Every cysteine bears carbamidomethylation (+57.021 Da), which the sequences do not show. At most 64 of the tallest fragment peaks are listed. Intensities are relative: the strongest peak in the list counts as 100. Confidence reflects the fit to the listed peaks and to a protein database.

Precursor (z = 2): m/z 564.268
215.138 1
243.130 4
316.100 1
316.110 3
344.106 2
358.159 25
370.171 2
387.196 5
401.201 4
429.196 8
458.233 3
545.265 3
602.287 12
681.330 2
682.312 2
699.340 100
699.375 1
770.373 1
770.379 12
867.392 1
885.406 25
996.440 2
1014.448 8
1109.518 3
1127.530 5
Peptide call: IEDAPGSAPDR
Certainty: 0.99
Other contenders: none
Elemental formula: C46H74N14O19
Calculated monoisotopic mass: 1126.5255 Da
Share of listed intensity explained: 96%
Organism: Caulobacter vibrioides
Specificity: one end was not made by the enzyme
Order taken from the database: P9-R11
Peak labels:
- a2, 215.138
- b2, 243.130
- int EDA, 316.110
- b3, 358.159
- y3-17, 370.171
- y3, 387.196
- a4, 401.201
- b4, 429.196
- y4, 458.233
- y5, 545.265
- y6, 602.287
- y7-18, 681.330
- y7-17, 682.312
- y7, 699.340
- y8, 770.379
- y9-18, 867.392
- y9, 885.406
- y10-18, 996.440
- y10, 1014.448
- precursor, 1127.530

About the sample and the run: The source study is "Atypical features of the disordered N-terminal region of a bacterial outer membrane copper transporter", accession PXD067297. The sample was prepared from Caulobacter vibrioides NA1000. Proteins were cut into peptides with trypsin. For these measurements the instrument was timsTOF Pro.